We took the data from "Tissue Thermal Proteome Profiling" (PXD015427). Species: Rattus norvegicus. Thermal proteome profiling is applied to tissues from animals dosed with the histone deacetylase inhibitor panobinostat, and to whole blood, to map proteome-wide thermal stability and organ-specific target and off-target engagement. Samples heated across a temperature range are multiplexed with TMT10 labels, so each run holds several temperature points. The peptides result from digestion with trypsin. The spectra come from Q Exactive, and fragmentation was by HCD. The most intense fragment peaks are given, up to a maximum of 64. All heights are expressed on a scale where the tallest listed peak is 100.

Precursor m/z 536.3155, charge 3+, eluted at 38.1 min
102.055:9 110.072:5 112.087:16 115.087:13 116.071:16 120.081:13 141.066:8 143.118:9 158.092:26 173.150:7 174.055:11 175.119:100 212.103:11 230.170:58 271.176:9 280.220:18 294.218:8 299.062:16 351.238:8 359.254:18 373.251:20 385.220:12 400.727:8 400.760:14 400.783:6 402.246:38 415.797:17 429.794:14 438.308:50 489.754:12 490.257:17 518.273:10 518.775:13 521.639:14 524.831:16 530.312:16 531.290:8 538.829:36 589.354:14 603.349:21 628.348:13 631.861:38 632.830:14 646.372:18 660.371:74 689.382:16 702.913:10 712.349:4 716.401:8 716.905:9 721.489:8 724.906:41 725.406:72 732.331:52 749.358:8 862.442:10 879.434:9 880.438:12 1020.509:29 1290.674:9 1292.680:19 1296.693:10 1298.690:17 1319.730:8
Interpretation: (+229.16)-K(+229.16)GTLW(+31.99)EGGIR
Chance of being right: 0.90
Mods: a TMT 6/10/11-plex tag on the N-terminus, a TMT 6/10/11-plex tag on K1 and dioxidation on W5 | Formula: C66[13C]8H121N17[15N]2O20 | Monoisotopic mass: 1605.9244 Da | Intensity explained: 49% | Cleavages seen: 8 of 9 | Protein match: Arylsulfatase B (Arsb, P50430) | Protein positions: 313-322 | Observed mass: 1605.925 Da
Interpreted peaks:
m/z 102.055: E immonium
m/z 112.087: R-NH3 immonium
m/z 158.092: y1-NH3
m/z 175.119: y1
m/z 230.170: tag ion
m/z 271.176: y2-NH3
m/z 294.218: b1++
m/z 373.251: b3++
m/z 385.220: y4-NH3
m/z 402.246: y4
m/z 429.794: b4++
m/z 530.312: precursor-H2O+++
m/z 531.290: y5
m/z 538.829: b5++
m/z 603.349: b6++
m/z 631.861: b7++
m/z 660.371: b8++
m/z 732.331: y6-NH3
m/z 749.358: y6
m/z 862.442: y7
m/z 1020.509: y9
m/z 1319.730: b8